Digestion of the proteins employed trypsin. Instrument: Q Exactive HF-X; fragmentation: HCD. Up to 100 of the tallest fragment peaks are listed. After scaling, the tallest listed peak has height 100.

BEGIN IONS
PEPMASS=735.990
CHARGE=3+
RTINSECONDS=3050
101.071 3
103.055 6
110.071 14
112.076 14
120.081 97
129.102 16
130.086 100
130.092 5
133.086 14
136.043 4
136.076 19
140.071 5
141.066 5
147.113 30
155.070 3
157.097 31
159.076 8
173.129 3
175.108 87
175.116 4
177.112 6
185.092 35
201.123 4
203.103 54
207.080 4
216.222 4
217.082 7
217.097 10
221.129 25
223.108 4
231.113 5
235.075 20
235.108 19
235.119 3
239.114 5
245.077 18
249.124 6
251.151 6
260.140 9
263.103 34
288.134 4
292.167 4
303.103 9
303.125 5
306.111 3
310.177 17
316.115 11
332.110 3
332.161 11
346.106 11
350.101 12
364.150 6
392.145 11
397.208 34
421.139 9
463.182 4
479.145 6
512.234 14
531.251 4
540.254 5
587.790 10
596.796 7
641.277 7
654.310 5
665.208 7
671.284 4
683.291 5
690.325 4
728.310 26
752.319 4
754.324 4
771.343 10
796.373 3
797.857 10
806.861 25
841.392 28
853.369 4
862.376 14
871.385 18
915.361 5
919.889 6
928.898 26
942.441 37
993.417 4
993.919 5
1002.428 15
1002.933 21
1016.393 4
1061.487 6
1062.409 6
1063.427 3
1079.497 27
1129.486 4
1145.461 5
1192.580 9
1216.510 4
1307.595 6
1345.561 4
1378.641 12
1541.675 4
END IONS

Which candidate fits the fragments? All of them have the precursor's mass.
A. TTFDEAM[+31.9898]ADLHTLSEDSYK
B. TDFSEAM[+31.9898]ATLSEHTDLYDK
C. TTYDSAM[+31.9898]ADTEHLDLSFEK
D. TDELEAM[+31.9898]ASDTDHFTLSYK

TTFDEAM[+31.9898]ADLHTLSEDSYK, candidate A. Matched ions (b and y): 22 for A, 3 for B, 3 for C and 4 for D.

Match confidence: probable, 90%
Peak labels:
| m/z | ion |
|---|---|
| 110.071 | Imm-H |
| 120.081 | Imm-F |
| 129.102 | y1-18 |
| 130.086 | y1-17 |
| 136.076 | Imm-Y |
| 147.113 | y1 |
| 173.129 | int. LS-28 |
| 175.108 | a2 |
| 185.092 | b2-18 |
| 201.123 | int. LS |
| 203.103 | b2 |
| 207.080 | int. AM[+31.9898]-28 |
| 217.082 | int. SE |
| 221.129 | int. TF-28 |
| 231.113 | int. TF-18 |
| 235.075 | int. AM[+31.9898] |
| 235.108 | int. FD-28 |
| 239.114 | int. HT |
| 245.077 | int. DE |
| 249.124 | int. TF |
| 251.151 | int. LH |
| 263.103 | int. FD |
| 292.167 | y2-18 |
| 306.111 | int. AM[+31.9898]A |
| 310.177 | y2 |
| 316.115 | int. DEA |
| 332.110 | int. SED |
| 332.161 | b3-18 |
| 350.101 | int. M[+31.9898]AD |
| 364.150 | int. TFD |
| 392.145 | int. FDE |
| 397.208 | y3 |
| 421.139 | int. AM[+31.9898]AD |
| 463.182 | int. FDEA |
| 479.145 | int. DEAM[+31.9898] |
| 512.234 | y4 |
| 531.251 | y9-18(2+) |
| 540.254 | y9(2+) |
| 587.790 | y10-18(2+) |
| 596.796 | y10(2+) |
| 641.277 | y5 |
| 654.310 | y11(2+) |
| 683.291 | b12(2+) |
| 728.310 | y6 |
| 771.343 | y13(2+) |
| 797.857 | y14-18(2+) |
| 806.861 | y14(2+) |
| 841.392 | y7 |
| 862.376 | y15-18(2+) |
| 871.385 | y15(2+) |
| 919.889 | y16-18(2+) |
| 928.898 | y16(2+) |
| 942.441 | y8 |
| 993.417 | y17-18(2+) |
| 993.919 | y17-17(2+) |
| 1002.428 | y17(2+) |
| 1002.933 | y17(2+)+i |
| 1061.487 | y9-18 |
| 1079.497 | y9 |
| 1192.580 | y10 |
| 1378.641 | y12 |
| 1541.675 | y13 |